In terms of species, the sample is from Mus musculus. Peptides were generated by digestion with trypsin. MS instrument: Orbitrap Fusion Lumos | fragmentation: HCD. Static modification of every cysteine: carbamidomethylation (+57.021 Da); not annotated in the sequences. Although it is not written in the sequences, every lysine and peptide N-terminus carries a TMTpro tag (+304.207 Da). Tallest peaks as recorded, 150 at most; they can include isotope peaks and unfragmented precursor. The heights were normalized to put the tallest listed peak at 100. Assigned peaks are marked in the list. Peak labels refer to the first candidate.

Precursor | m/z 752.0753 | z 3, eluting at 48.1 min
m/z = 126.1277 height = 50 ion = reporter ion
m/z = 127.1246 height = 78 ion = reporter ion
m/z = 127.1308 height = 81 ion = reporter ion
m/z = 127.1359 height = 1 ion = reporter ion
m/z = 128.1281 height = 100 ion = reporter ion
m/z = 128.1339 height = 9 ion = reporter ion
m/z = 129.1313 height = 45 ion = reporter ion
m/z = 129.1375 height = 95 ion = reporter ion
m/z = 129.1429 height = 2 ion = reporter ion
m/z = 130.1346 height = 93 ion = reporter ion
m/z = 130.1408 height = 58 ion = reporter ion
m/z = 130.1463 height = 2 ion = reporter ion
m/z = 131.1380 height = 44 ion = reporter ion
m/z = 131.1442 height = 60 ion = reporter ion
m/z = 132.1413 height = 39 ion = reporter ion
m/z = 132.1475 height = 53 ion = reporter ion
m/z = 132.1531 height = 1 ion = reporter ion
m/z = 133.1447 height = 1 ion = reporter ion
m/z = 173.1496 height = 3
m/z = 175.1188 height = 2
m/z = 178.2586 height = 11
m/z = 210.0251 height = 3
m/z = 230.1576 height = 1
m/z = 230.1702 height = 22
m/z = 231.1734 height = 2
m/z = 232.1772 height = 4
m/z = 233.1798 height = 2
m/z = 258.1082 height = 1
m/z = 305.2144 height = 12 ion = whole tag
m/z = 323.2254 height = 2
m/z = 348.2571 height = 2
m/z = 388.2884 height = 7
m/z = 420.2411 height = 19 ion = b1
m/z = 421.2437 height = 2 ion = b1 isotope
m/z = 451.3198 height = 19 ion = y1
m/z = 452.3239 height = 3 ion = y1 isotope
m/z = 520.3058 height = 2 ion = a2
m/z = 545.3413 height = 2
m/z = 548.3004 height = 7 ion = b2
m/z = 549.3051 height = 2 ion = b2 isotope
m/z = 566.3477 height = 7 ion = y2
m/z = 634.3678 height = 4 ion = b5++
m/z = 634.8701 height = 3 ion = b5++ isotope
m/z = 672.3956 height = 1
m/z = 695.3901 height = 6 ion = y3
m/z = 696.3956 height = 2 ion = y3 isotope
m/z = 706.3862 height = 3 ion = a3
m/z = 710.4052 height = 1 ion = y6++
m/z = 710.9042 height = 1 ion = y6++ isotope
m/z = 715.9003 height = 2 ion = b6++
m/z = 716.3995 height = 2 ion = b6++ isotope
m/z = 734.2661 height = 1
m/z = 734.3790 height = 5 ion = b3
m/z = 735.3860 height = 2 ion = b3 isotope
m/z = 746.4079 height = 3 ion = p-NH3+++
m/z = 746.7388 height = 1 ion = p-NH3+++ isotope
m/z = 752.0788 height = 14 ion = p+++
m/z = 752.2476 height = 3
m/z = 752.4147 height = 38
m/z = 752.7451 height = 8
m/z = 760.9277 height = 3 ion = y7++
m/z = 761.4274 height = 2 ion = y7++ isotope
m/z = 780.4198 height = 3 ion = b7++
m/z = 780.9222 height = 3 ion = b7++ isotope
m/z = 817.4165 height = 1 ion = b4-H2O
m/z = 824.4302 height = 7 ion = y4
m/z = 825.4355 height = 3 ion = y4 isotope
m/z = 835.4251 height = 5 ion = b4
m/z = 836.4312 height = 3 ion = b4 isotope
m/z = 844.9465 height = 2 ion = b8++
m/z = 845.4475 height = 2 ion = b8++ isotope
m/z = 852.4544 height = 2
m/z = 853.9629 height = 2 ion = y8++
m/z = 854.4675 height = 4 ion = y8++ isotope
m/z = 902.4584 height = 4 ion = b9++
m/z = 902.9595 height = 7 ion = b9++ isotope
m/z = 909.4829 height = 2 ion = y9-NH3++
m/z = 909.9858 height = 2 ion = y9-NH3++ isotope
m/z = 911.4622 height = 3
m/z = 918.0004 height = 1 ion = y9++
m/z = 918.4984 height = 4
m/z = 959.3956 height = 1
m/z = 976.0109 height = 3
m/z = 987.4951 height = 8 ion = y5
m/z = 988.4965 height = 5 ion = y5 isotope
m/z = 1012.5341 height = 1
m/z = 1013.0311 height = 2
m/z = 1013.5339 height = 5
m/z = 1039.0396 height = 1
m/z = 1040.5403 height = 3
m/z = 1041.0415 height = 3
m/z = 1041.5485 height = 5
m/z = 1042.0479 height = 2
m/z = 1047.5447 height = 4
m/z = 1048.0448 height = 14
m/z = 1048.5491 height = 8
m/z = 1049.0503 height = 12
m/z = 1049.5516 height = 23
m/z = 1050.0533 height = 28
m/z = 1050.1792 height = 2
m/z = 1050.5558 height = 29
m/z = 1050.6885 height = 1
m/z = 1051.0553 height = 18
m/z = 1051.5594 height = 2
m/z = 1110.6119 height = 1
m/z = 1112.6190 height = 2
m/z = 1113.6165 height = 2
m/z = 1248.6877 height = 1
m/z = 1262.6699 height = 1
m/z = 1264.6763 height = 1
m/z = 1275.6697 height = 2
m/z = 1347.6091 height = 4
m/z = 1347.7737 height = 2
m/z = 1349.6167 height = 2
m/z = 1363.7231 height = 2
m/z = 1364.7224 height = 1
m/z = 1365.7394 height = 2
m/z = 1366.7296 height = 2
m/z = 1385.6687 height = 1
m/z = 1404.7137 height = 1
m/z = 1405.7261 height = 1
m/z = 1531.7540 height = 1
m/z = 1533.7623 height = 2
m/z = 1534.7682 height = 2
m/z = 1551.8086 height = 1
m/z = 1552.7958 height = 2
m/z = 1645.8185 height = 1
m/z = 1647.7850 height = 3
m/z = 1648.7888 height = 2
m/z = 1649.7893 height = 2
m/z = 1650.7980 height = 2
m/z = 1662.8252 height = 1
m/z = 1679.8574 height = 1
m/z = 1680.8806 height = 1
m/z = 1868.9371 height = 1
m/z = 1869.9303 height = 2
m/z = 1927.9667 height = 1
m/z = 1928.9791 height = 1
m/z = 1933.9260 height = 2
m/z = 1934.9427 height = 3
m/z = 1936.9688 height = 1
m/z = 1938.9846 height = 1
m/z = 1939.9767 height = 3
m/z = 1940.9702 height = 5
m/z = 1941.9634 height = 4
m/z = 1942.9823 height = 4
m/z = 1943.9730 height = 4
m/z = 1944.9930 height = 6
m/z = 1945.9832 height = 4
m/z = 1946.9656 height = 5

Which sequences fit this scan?
DQWTKYEEDK
Match confidence: 99%
Other contenders: none in contention

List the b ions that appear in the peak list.
b1, b2, b3, b4, b5, b6, b7, b8 and b9.

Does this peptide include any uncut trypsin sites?
Yes; the enzyme missed 1, after K5.

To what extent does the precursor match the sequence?
A theoretical m/z of 752.0772 puts the error at -2.6 ppm.